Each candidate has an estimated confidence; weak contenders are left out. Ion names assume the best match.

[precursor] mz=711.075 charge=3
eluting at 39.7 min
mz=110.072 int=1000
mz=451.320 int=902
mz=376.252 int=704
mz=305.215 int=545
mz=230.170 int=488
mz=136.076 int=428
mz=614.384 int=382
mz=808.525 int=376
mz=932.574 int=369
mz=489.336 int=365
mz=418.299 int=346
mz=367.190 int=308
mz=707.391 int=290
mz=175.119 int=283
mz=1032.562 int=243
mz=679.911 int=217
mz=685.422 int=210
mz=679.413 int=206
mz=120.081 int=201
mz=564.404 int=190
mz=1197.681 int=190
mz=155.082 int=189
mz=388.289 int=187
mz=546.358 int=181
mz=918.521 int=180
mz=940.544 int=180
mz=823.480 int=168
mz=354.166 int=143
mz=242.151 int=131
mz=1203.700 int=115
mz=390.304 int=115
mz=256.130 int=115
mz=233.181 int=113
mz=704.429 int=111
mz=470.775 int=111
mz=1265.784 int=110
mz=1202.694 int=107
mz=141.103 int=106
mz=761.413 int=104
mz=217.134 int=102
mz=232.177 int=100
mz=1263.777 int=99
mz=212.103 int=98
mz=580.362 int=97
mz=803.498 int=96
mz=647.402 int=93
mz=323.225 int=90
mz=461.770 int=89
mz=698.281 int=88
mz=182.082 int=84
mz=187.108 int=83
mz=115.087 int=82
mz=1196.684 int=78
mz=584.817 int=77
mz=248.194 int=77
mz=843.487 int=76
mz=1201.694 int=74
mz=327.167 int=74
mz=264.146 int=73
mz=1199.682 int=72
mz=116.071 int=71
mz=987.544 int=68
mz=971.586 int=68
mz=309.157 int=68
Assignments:
- y_1 +K(+304.21), 451.320
- y_2 +I, 564.404
- y_4 +PF, 808.525
- b_1 +(+304.21)-I, 418.299
- b_2 +Q, 546.358
- b_3 +T, 647.402
- b_4 +G, 704.429
- b_5 +V, 803.498
- b_6 +D, 918.521
- b_7 +N, 1032.562
- y_8-NH3, 1196.684
- a_1, 390.304
- immonium H, 110.072
- immonium F, 120.081
- whole tag, 305.215
Best match: (+304.21)-IQTGVDNPGHPFIK(+304.21) - near certain, 99%
Modifications: a TMTpro tag on the N-terminus and a TMTpro tag on K14
Formula: C85[13C]14H157N21[15N]4O26
Theoretical neutral mass: 2130.2083 Da
Intensity explained: 36%
Bonds covered: 10 of 13
Termini: one end was not made by the enzyme
Residues whose order the peaks leave open: P8-H10, P11-F12

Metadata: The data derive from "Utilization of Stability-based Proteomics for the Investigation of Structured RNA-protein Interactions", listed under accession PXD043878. The biological material was derived from Homo sapiens. Experimental condition: strain: LNCaP; material: nuclear lysate. Digestion protease: trypsin. Note that the data were acquired on Orbitrap Exploris 480 with HCD fragmentation.